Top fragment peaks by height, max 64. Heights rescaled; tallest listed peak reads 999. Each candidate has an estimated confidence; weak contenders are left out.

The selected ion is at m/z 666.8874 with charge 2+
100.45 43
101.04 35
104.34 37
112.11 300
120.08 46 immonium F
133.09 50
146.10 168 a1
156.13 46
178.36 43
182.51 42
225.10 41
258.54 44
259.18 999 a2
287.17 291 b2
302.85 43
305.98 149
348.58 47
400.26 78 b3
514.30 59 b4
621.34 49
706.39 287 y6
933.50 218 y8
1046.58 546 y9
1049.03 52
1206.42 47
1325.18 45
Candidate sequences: {"(+26)-FILNLPTFSVR": "speculative, 35%"}

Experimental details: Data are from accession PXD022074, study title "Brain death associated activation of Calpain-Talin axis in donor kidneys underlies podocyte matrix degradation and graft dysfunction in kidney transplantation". Sampled organism(s): Homo sapiens. Experimental condition: run type: fraction series; material: kidney cortex biopsy, pooled; fraction: gel slice 20. Proteolysis was carried out with trypsin. The measurements were made on Q Exactive HF.